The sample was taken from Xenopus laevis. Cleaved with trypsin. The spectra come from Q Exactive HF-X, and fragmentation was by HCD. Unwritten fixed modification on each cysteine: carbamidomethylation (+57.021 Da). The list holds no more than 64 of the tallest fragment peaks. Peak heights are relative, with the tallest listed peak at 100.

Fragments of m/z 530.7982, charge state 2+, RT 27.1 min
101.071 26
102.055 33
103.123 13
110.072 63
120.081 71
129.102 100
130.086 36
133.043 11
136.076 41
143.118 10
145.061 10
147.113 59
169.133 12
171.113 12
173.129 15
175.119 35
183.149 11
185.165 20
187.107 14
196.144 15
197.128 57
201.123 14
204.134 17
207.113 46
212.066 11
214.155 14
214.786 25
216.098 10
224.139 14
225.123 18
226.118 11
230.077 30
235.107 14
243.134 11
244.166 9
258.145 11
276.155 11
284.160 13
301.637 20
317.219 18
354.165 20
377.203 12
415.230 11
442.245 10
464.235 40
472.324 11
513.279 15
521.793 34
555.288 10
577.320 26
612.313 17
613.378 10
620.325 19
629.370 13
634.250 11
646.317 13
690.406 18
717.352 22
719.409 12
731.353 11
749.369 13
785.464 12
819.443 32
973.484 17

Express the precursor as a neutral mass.
(m/z − 1.00728) × 2 = 1059.582 Da.

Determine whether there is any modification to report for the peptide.
Negative.

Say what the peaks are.
101.071 → a1+
102.055 → E immonium
129.102 → y1-H2O+
130.086 → y1-NH3+
147.113 → y1+
214.155 → a2+
224.139 → b2-H2O+
225.123 → b2-NH3+
258.145 → y2-H2O+
276.155 → y2+
354.165 → b3-NH3+
377.203 → y3+
464.235 → y4+
521.793 → p-H2O++
577.320 → y5+
690.406 → y6+
819.443 → y7+

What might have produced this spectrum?
#1 QLELISTEK [0.99]

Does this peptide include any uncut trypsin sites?
No missed cleavages.